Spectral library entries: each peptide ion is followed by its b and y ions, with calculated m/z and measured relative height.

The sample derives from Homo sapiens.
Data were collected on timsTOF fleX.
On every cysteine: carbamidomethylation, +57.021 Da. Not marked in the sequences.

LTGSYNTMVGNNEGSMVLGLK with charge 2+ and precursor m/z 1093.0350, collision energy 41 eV
317.22(221) = y3+
430.30(999) = y4+
636.30(395) = b6+
737.35(755) = b7+
804.46(244) = y8+
868.39(476) = b8+
933.51(558) = y9+
967.46(569) = b9+
1047.55(349) = y10+
1138.52(767) = b11+
1218.61(546) = y12+
1381.61(221) = b13+
1448.72(128) = y14+

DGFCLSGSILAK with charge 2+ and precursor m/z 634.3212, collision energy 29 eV
320.12(286) = b3+
331.23(519) = y3+
480.15(513) = b4+
588.37(413) = y6+
593.24(380) = b5+
675.40(999) = y7+
680.27(146) = b6+
788.49(759) = y8+
937.41(220) = b9+
948.52(839) = y9+
1050.49(320) = b10+
1095.59(533) = y10+

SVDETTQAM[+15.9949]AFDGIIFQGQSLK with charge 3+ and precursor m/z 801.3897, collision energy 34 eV
302.13(288) = b3+
347.23(414) = y3+
404.22(729) = y7++
431.18(99) = b4+
460.76(657) = y8++
475.29(675) = y4+
532.22(549) = b5+
532.31(693) = y5+
660.37(198) = y6+
761.33(171) = b7+
807.44(999) = y7+
821.42(324) = y15++
832.37(270) = b8+
920.52(675) = y8+
935.97(567) = y17++
979.40(459) = b9+
986.50(531) = y18++
1033.60(432) = y9+
1050.44(369) = b10+
1051.02(486) = y19++
1090.63(333) = y10+
1108.53(396) = y20++
1197.51(207) = b11+
1205.65(225) = y11+
1369.56(387) = b13+
1482.64(369) = b14+

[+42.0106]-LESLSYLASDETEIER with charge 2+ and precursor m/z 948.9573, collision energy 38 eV
735.36(863) = b6+
776.38(681) = y6+
848.44(363) = b7+
919.48(333) = b8+
978.44(136) = y8+
1049.47(999) = y9+
1121.54(545) = b10+
1162.56(379) = y10+

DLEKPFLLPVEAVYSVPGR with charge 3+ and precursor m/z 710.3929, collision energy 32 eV
329.19(502) = y3+
358.16(55) = b3+
428.26(595) = y4+
515.29(368) = y5+
527.30(233) = b9++
576.84(527) = b10++
587.32(889) = y11++
641.36(564) = b11++
643.86(306) = y12++
676.88(153) = b12++
678.36(999) = y6+
726.41(141) = b13++
730.38(153) = b6+
777.43(276) = y7+
807.94(405) = b14++
843.46(306) = b7+
848.46(276) = y8+
951.03(331) = y17++
956.55(815) = b8+
977.51(276) = y9+
1053.60(306) = b9+
1076.57(288) = y10+
1152.67(196) = b10+
1173.63(129) = y11+
1352.75(251) = b12+

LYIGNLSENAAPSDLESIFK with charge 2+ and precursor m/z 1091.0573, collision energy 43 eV
494.30(808) = y4+
561.30(646) = b5+
623.34(500) = y5+
674.39(970) = b6+
761.42(632) = b7+
890.46(779) = b8+
938.48(999) = y8+
1004.50(485) = b9+
1035.54(779) = y9+
1075.54(602) = b10+
1106.57(279) = y10+
1146.58(749) = b11+
1291.65(514) = y12+

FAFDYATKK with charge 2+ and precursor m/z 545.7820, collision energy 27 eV
447.29(482) = y4+
481.21(681) = b4+
610.36(611) = y5+
644.27(740) = b5+
725.38(388) = y6+
816.36(353) = b7+
872.45(999) = y7+
943.49(588) = y8+

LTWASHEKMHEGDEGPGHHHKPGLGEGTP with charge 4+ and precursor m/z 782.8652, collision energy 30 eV
401.22(679) = b3+
496.76(783) = y10++
559.29(247) = b5+
565.29(793) = y11++
611.30(886) = b10++
633.82(93) = y12++
675.82(453) = b11++
696.35(371) = b6+
704.33(999) = b12++
727.36(340) = y8+
739.37(278) = y15++
803.89(700) = y16++
825.39(206) = b7+
826.36(350) = b14++
854.87(494) = b15++
855.46(494) = y9+
931.91(278) = b17++
953.48(258) = b8+
954.44(598) = y19++
992.52(515) = y10+
1000.44(598) = b18++
1022.96(474) = y20++
1084.52(721) = b9+
1137.50(155) = b20++
1152.53(484) = y22++
1201.55(690) = b21++
1456.67(113) = b27++

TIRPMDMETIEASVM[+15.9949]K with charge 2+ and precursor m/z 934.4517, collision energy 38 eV
371.24(980) = b3+
480.25(730) = y4+
551.29(384) = y5+
714.36(999) = b6+
1574.76(173) = b14+

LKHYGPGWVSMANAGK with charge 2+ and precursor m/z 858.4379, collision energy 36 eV
275.17(882) = y3+
460.25(682) = y5+
542.31(782) = b4+
678.32(999) = y7+
939.48(383) = b8+
1174.57(433) = y12+

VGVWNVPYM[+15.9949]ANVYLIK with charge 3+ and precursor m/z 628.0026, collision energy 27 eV
442.24(550) = b4+
536.34(719) = y4+
556.29(247) = b5+
565.80(797) = y9++
614.33(999) = y10++
635.41(314) = y5+
655.36(674) = b6+
663.86(831) = y11++
749.46(707) = y6+
752.41(123) = b7+
813.92(584) = y13++
820.49(752) = y7+
915.47(393) = b8+
967.53(415) = y8+
1062.51(449) = b9+
1130.59(370) = y9+
1227.64(460) = y10+
1346.66(528) = b12+

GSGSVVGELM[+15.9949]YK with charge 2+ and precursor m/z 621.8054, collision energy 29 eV
310.18(460) = y2+
388.18(304) = b5+
457.21(578) = y3+
487.25(554) = b6+
570.30(421) = y4+
673.32(70) = b8+
699.34(492) = y5+
756.36(999) = y6+
786.40(94) = b9+
855.43(570) = y7+
954.50(546) = y8+
1041.53(406) = y9+

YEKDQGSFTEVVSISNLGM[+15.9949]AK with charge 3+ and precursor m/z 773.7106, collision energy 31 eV
422.21(245) = y4+
468.74(362) = y9++
478.21(438) = b8++
518.28(526) = y10++
535.29(298) = y5+
536.24(280) = b4+
593.26(619) = b10++
642.79(450) = b11++
649.33(444) = y6+
664.29(415) = b5+
692.33(444) = b12++
721.32(280) = b6+
735.84(391) = b13++
736.37(999) = y7+
792.38(421) = b14++
808.35(129) = b7+
828.42(374) = y16++
835.90(333) = b15++
849.45(695) = y8+
892.92(497) = b16++
936.48(689) = y9+
949.46(304) = b17++
949.96(327) = y18++
955.42(275) = b8+
1035.55(321) = y10+
1056.46(228) = b9+
1134.62(146) = y11+
1185.51(310) = b10+
1284.57(129) = b11+